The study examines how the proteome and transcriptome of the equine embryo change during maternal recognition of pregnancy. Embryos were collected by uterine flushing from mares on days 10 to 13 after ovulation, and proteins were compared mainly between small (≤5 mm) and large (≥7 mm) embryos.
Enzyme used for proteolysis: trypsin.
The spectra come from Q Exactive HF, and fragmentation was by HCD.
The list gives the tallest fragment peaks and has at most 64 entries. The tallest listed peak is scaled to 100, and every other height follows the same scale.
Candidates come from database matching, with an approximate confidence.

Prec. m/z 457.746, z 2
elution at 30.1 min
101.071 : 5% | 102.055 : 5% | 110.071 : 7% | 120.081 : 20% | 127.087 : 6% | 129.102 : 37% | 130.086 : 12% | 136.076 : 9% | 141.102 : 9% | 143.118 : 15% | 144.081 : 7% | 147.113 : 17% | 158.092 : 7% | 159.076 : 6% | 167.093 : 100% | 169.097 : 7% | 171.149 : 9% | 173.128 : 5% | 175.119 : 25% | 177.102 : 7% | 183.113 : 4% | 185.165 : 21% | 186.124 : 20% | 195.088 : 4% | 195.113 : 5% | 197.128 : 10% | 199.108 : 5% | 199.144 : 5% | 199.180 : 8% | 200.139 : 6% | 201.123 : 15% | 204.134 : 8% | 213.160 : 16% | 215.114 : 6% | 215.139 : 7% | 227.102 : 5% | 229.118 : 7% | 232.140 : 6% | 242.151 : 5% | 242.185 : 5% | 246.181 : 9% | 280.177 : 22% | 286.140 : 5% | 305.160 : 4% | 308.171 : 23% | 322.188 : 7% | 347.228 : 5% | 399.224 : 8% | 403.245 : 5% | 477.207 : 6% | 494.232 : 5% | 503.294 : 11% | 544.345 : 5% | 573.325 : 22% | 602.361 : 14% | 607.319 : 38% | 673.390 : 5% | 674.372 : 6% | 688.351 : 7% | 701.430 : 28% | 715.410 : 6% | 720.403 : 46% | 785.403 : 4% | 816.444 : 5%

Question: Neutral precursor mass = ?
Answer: 913.477 Da; that is (m/z − 1.00728) times 2.

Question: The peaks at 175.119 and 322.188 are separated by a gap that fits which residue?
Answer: Between the peaks lies a gap of 147.069, matching phenylalanine (F), for which the residue mass is 147.068.

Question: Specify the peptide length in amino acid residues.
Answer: 7 residues in total.

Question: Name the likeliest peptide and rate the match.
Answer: GHLLD(cam)FR (90%)

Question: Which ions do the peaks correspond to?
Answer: 175.12 is y1, 322.19 is y2, 494.23 is y3, 607.32 is y4, 720.40 is y5, 195.09 is b2, 308.17 is b3, 158.09 is y1-NH3, 305.16 is y2-NH3, 477.21 is y3-NH3, 403.25 is b4-H2O, 167.09 is a2, 280.18 is a3, 286.14 is internal-LD(cam), 399.22 is internal-LLD(cam), 110.07 is immonium H, 120.08 is immonium F

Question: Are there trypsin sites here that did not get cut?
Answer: Missed cleavages: none.

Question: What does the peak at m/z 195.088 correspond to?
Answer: Peak at m/z 195.088, assigned b2: the first 2 residues (GH), charge 1+.

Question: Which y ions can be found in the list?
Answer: y1, y2, y3, y4 and y5.

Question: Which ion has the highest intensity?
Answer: Ion: a2. m/z: 167.093. Corresponds to the first 2 residues (GH), charge 1+, minus CO.